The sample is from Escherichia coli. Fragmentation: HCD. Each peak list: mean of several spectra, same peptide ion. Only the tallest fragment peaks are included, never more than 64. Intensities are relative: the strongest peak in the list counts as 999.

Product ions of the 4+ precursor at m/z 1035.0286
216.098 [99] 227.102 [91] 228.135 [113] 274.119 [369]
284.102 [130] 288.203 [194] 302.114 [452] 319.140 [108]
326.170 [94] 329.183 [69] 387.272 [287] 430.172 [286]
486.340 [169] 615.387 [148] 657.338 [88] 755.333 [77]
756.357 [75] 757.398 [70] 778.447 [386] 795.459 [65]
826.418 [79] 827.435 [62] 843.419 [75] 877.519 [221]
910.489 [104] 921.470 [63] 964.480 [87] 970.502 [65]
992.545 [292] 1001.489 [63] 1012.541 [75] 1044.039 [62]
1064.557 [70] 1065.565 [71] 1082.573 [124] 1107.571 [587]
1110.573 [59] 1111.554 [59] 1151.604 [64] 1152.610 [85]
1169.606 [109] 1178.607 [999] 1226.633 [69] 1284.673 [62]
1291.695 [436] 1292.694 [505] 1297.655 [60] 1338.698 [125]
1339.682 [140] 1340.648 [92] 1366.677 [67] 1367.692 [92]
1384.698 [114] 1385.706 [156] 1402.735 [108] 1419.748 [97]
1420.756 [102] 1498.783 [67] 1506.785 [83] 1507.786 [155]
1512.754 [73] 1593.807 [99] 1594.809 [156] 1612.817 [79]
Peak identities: 227.102 is PE internal, 274.119 is DW-CO internal, 288.203 is y2, 302.114 is DW internal, 326.170 is PEV internal, 387.272 is y3, 430.172 is DWQ internal, 486.340 is y4, 615.387 is y5, 778.447 is y6, 877.519 is y7, 992.545 is y8, 1107.571 is y9, 1178.607 is y10, 1291.695 is y11, 1292.694 is y11 M+1, 1402.735 is y12-NH3, 1419.748 is y12, 1420.756 is y12 M+1
ID: PNAPHVFQKDWQPEVKLDLDTASTQLADDVYEVVLR
Chance of being right: 0.90
PTMs: none
Calculated mass: 4136.0855 Da